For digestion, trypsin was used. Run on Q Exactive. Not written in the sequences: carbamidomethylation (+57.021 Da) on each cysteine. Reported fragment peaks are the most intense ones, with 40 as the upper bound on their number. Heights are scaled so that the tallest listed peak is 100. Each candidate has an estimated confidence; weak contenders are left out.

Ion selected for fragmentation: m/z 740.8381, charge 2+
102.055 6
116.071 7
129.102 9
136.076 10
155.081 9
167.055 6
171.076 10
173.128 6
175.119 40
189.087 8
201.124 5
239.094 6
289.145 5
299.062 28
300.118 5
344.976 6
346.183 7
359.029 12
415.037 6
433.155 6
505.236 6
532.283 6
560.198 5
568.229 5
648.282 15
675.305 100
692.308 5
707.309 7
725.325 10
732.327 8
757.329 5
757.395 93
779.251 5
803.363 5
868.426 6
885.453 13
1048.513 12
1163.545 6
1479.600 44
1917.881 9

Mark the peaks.
175.12 y1 +R; 346.18 y3 +GN; 532.28 y5 +SV; 757.40 y7 +PQ; 885.45 y8 +Q; 1048.51 y9 +Y; 1163.55 y10 +D; 189.09 b2 +ST; 433.16 b4 +ED; 868.43 y8-NH3; 171.08 b2-H2O; 300.12 b3-H2O; 732.33 parent-NH3++; 102.06 Imm-E; 136.08 Imm-Y

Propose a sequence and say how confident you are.
STEDYQPQSVGNR - 0.99

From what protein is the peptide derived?
EF-hand domain-containing protein (LOC112289683, A0A7I4F1A9, Physcomitrium patens), residues 181 to 193.

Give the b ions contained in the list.
b2 and b4.

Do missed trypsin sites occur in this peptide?
No missed cleavages.